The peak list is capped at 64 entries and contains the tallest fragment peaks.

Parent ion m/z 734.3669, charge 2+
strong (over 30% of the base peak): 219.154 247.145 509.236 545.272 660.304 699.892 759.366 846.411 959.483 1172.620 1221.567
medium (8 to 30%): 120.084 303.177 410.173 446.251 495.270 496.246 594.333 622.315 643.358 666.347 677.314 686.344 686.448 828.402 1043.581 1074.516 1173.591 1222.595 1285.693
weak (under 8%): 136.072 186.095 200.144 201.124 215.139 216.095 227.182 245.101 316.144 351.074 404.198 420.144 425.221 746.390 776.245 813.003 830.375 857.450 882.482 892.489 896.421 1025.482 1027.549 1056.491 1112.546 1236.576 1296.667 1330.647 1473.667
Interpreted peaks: 303.177 y3, 545.272 y6, 660.304 y7, 759.366 y8, 846.411 y9, 959.483 y10, 1074.516 y11, 1221.567 y12, 247.145 b2, 509.236 b4, 622.315 b5, 1236.576 b12, 828.402 y9-H2O, 1056.491 y11-H2O, 120.084 Imm-F
Matches:
1. VFFDISVDGANAGR [99%]
Mods: none; Formula: C65H98N18O21; Mass error: +2.6 ppm; Explained intensity: 51%; Cleavages seen: 9 of 13; Source protein: Peptidyl-prolyl cis-trans isomerase (A0A8P4G6Q7); Residues: 6-19; Measured neutral mass: 1466.719 Da; Order not fixed by the main ion series: V1-F2, G9-N11, G13-R14

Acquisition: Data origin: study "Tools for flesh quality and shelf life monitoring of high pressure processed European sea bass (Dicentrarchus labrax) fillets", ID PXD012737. Derived from Dicentrarchus labrax. The study tests how high pressure processing (600 MPa, 25 °C, 5 min) affects the quality and shelf life of European sea bass fillets stored at 2 °C, compared with unprocessed control fillets. Label-free SWATH-MS proteomics was run on pooled myofibrillar and sarcoplasmic protein extracts from control and processed fillets after short-term and long-term storage. The sample: run type: pooled QC. The digestion used trypsin. MS used: TripleTOF 5600.